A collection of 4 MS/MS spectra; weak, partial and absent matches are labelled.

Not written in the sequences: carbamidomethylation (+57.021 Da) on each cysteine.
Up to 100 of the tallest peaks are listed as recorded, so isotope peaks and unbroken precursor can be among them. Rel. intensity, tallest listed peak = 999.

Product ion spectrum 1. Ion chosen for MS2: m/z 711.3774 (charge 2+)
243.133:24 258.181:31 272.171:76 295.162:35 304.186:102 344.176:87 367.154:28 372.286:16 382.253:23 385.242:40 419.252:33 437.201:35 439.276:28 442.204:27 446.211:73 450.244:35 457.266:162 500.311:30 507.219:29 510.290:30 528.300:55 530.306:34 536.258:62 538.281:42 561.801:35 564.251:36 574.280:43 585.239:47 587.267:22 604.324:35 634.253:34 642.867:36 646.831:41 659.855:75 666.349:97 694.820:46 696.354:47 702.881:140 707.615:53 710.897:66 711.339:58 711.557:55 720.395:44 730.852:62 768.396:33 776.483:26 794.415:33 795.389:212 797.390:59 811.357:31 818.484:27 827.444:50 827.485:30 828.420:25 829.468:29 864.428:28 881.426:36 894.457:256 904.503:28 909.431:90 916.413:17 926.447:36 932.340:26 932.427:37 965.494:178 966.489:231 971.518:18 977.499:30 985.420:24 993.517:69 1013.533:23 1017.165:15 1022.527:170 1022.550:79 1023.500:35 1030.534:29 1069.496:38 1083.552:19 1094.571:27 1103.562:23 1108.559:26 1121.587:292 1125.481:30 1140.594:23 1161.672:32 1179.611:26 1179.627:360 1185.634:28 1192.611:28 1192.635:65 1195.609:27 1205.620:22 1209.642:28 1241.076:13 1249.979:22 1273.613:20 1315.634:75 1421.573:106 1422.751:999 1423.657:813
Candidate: LEK(+86.04)AVEAFETAK, 90%
Modifications: hydroxyisobutyrylation on K3
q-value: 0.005
Measured neutral mass: 1420.740 Da
Order not fixed by the main ion series: L1-E2, F8-E9, T10-K12
Interpreted peaks: y10 = 1179.627, y8 = 894.457, y7 = 795.389, y9 = 965.494, b3 = 457.266, y6 = 666.349, b4 = 528.300, b7 = 827.444, internal-K(+86.04)AV = 385.242, b4-H2O = 510.290, a4 = 500.311, b2 = 243.133, b9 = 1103.562

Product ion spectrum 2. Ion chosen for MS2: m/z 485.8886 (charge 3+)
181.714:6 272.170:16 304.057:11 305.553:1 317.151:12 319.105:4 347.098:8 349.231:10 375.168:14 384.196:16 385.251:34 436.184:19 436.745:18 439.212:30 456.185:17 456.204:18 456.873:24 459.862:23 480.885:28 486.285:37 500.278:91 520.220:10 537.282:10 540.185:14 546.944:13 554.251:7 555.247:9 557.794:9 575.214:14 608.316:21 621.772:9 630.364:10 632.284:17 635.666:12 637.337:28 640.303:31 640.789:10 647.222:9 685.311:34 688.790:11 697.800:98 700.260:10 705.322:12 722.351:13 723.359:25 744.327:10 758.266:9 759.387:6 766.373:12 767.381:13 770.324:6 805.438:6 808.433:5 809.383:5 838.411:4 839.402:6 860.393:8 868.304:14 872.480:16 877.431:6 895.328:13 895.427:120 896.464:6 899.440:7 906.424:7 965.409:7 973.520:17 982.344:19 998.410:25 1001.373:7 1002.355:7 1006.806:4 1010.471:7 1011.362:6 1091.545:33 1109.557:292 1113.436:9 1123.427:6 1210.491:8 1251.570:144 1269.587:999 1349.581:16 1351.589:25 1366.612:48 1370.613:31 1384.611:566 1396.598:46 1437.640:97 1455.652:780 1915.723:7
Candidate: ADCK(+86.04)EEHDIPR, 90%
Modifications: hydroxyisobutyrylation on K4
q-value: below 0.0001
Measured neutral mass: 1454.644 Da
Order not fixed by the main ion series: P10-R11
Interpreted peaks: y9 = 1269.587, precursor = 1455.652, y10 = 1384.611, y8 = 1109.557, y9-H2O = 1251.570, y7 = 895.427, y4 = 500.278, y10-H2O = 1366.612, y3 = 385.251, y8-H2O = 1091.545, y7-H2O++ = 439.212, y5 = 637.337, y2 = 272.170, internal-CK(+86.04) = 375.168, y6 = 766.373, b3 = 347.098, a3 = 319.105

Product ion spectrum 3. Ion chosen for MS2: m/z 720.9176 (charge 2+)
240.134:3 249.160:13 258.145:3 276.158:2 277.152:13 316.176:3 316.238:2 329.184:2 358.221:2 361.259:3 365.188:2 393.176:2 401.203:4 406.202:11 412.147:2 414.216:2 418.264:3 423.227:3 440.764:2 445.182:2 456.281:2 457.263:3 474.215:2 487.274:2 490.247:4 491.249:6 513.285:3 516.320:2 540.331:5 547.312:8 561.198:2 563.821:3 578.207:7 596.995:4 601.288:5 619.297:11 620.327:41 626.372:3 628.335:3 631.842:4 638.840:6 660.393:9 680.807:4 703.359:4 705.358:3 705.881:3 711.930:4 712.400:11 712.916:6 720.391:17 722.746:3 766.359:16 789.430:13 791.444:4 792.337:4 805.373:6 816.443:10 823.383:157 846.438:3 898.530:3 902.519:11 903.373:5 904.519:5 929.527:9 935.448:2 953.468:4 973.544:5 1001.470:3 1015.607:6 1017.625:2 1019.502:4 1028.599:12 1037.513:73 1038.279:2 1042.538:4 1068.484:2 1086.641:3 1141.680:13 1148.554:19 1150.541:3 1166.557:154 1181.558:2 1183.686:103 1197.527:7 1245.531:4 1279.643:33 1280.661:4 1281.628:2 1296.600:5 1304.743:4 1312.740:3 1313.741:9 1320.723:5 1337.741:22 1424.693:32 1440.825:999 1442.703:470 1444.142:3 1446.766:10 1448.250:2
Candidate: KEPALLELEGKK(+86.04), 30%; KEPALLELEGK(+86.04)K, 10%
Localization is not certain.
Measured neutral mass: 1439.821 Da
Interpreted peaks for the leading candidate: precursor = 1440.825, y10 = 1183.686, y6 = 789.430, y7 = 902.519, precursor-NH3++ = 712.400, y5 = 660.393, y4 = 547.312, y8 = 1015.607, y3 = 418.264, b2-H2O = 240.134, y11 = 1312.740, b2 = 258.145, y9 = 1086.641

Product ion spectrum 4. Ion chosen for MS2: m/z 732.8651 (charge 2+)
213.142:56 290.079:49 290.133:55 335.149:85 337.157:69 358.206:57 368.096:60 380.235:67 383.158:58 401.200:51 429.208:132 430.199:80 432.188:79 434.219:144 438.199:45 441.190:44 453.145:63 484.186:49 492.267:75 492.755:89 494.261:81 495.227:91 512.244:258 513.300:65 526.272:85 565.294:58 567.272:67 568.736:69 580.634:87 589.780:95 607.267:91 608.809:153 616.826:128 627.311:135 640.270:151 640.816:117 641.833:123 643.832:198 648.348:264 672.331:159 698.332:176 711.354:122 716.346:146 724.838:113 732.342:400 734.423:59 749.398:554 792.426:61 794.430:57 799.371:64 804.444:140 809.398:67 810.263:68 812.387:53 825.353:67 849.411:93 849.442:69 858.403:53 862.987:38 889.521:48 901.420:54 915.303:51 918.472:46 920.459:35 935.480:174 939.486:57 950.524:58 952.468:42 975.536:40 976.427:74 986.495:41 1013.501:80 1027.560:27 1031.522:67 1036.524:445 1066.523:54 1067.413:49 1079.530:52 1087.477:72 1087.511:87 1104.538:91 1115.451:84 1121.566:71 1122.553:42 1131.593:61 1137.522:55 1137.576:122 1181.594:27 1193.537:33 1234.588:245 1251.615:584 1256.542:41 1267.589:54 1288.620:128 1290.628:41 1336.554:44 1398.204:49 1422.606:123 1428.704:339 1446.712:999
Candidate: NVNTTWTK(+86.04)VCR, 90%
Modifications: hydroxyisobutyrylation on K8
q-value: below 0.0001
Measured neutral mass: 1463.716 Da
Order not fixed by the main ion series: N1-V2
Interpreted peaks: y9 = 1251.615, y5 = 749.398, y7 = 1036.524, y4 = 648.348, b5-H2O = 512.244, y9-NH3 = 1234.588, b6-H2O = 698.332, y6 = 935.480, b6 = 716.346, y3 = 434.219, b4 = 429.208, y8 = 1137.576, y2 = 335.149, b8-H2O = 1013.501, b8 = 1031.522, b7-H2O = 799.371, b10 = 1290.628

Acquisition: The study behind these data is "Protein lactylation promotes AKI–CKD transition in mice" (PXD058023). The biological material was derived from Mus musculus. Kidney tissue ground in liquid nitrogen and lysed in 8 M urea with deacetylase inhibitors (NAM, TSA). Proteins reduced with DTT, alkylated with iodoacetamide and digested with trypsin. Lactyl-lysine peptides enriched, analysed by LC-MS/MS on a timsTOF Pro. The protein sample was treated with trypsin for digestion. The data come from timsTOF Pro. These are deconvoluted peaks, so an ion of higher charge, the precursor included, can appear at its 1+ m/z.